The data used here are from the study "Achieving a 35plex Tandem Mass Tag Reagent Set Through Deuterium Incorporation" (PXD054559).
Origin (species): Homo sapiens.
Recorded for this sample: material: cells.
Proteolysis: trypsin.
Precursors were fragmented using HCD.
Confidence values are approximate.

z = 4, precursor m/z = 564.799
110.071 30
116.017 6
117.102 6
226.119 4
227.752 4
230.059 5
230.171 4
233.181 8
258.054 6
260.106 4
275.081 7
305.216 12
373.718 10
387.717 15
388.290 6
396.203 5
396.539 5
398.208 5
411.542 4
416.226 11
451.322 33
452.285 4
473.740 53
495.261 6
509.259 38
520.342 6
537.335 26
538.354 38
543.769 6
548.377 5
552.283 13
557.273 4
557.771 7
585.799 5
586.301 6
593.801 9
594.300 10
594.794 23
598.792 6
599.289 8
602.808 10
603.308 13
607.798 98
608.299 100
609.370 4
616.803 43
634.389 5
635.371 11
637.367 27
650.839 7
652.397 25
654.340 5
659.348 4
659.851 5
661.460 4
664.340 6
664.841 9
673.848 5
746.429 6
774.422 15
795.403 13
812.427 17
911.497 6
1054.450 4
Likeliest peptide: [TMTpro]-FNAHGDANTIVC[Carbamidomethyl]NSK[TMTpro]
Confidence: confident, 99%
Not ruled out: none
Calculated monoisotopic mass: 2255.1614 Da
Explained intensity: 72%
Bonds covered: 12 of 14
Protein: Galectin-1 (LGALS1, P09382)
Protein positions: 50-64
Taxon: Homo sapiens
Precursor neutral mass: 2255.167 Da
Assignments:
110.071 30 immonium H
116.017 6 ?
117.102 6 ?
226.119 4 ?
227.752 4 ?
230.059 5 ?
230.171 4 ?
233.181 8 ?
258.054 6 ?
260.106 4 VC[Carbamidomethyl] internal
275.081 7 C[Carbamidomethyl]N internal
305.216 12 intact tag
373.718 10 ?
387.717 15 b4(2+)
388.290 6 ?
396.203 5 ?
396.539 5 ?
398.208 5 y4-17(2+)
411.542 4 ?
416.226 11 b5(2+)
451.322 33 y1
452.285 4 b1
473.740 53 b6(2+)
495.261 6 ?
509.259 38 b7(2+)
520.342 6 y2-18
537.335 26 ?
538.354 38 y2
543.769 6 ?
548.377 5 ?
552.283 13 ?
557.273 4 b8-18(2+)
557.771 7 b8-17(2+)
585.799 5 ?
586.301 6 ?
593.801 9 ?
594.300 10 ?
594.794 23 ?
598.792 6 ?
599.289 8 ?
602.808 10 ?
603.308 13 ?
607.798 98 b9-18(2+)
608.299 100 b9-18(2+)+i
609.370 4 a3
616.803 43 b9(2+)
634.389 5 y3-18
635.371 11 y3-17
637.367 27 b3
650.839 7 ?
652.397 25 y3
654.340 5 ?
659.348 4 ?
659.851 5 ?
661.460 4 ?
664.340 6 b10-18(2+)
664.841 9 b10-18(2+)+i
673.848 5 ?
746.429 6 a4
774.422 15 b4
795.403 13 y4-17
812.427 17 y4
911.497 6 y5
1054.450 4 ?